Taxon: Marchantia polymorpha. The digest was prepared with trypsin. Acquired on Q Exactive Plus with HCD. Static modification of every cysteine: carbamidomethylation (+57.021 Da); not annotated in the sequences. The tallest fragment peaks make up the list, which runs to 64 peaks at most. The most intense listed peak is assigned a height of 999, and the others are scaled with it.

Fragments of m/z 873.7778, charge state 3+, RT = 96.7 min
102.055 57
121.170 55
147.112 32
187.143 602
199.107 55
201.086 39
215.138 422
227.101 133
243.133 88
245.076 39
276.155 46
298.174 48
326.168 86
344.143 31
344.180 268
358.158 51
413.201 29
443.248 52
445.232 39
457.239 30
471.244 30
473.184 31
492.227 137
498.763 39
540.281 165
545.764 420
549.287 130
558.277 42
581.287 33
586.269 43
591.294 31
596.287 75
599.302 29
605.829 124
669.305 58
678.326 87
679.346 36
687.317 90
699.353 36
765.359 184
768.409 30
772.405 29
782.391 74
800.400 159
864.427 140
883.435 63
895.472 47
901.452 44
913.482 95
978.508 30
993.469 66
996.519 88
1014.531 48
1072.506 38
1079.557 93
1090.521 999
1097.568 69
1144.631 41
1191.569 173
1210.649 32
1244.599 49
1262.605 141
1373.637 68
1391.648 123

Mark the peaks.
- 102.055: imm. E
- 147.112: y1
- 187.143: a2
- 199.107: int TP
- 201.086: int EA
- 215.138: b2
- 227.101: int PE
- 243.133: int LE
- 245.076: int DE
- 276.155: y2
- 326.168: b3-H2O
- 344.143: int EVD
- 344.180: b3
- 358.158: int DEI
- 413.201: int PEVS
- 443.248: b4
- 471.244: int DEIL
- 473.184: int EVDE
- 492.227: y4
- 545.764: y10++
- 558.277: b5
- 591.294: y5
- 596.287: y11++
- 599.302: int PEVSSV
- 669.305: b6-H2O
- 678.326: y6
- 687.317: b6
- 765.359: y7
- 772.405: a7
- 782.391: b7-H2O
- 800.400: b7
- 864.427: y8
- 895.472: b8-H2O
- 901.452: y17-H2O++
- 913.482: b8
- 993.469: y9
- 996.519: b9-H2O
- 1014.531: b9
- 1072.506: y10-H2O
- 1090.521: y10
- 1097.568: b10-H2O
- 1191.569: y11
- 1210.649: b11-H2O
- 1244.599: y12-H2O
- 1262.605: y12
- 1373.637: y13-H2O
- 1391.648: y13

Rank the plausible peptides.
* TLEVDEILTTIEATPEVSSVSEEK (prob. 0.99)